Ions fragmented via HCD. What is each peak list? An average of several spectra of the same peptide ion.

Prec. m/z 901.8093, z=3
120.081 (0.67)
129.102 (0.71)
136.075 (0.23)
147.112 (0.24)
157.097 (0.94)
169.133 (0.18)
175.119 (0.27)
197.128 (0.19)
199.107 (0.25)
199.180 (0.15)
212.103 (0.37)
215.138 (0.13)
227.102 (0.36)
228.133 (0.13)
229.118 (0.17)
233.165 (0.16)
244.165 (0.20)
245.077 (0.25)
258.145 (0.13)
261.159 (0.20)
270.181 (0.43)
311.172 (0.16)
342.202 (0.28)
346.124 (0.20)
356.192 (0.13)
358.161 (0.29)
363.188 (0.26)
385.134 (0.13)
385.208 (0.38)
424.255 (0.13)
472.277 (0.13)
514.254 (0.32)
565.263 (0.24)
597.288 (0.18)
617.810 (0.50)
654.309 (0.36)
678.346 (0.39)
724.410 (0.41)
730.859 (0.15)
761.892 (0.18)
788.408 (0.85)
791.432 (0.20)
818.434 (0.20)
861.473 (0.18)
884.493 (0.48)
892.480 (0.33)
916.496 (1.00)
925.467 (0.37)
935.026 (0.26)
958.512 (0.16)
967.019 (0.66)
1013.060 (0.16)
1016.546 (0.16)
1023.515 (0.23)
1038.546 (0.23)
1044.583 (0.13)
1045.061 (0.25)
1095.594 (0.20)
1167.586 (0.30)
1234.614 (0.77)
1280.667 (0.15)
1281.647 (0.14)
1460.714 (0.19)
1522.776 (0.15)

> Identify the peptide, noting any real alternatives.
(+43.01)-LIDETGVTPVINQIELHPLM(+15.99)QQR [98%]

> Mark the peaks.
* 916.496 = y(15)^2+
* 157.097 = b(1)
* 788.408 = y(6)
* 129.102 = a(1)
* 967.019 = y(16)^2+
* 884.493 = y(15)-CH4SO^2+
* 270.181 = b(2)
* 724.410 = y(6)-CH4SO
* 385.208 = b(3)
* 925.467 = y(7)
* 654.309 = b(6)-H2O
* 514.254 = b(4)
* 1167.586 = y(9)
* 358.161 = internal-IDE
* 175.119 = y(1)
* 935.026 = y(16)-CH4SO^2+
* 1045.061 = y(18)^2+
* 245.077 = internal-DE
* 199.107 = internal-TP
* 1038.546 = y(8)
* 818.434 = y(13)^2+
* 1095.594 = y(19)^2+
* 346.124 = internal-DET
* 197.128 = internal-PV
* 761.892 = y(12)^2+
* 861.473 = y(7)-CH4SO
* 169.133 = internal-PV-CO
* 597.288 = b(5)-H2O
* 229.118 = internal-ID
* 958.512 = b(17)^2+
* 1013.060 = y(18)-CH4SO^2+
* 1016.546 = y(17)^2+
* 1280.667 = y(10)
* 1522.776 = y(12)
* 356.192 = internal-INQ
* 424.255 = internal-PVIN
* 258.145 = internal-TGV
* 228.133 = internal-IN

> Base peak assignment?
The annotation at m/z 916.496 is y(15)^2+, which stands for the last 15 residues (PVINQIELHPLMQQR), charge 2+.

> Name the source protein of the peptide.
Methylglyoxal reductase DkgA (dkgA, Q46857), residues 148 to 170.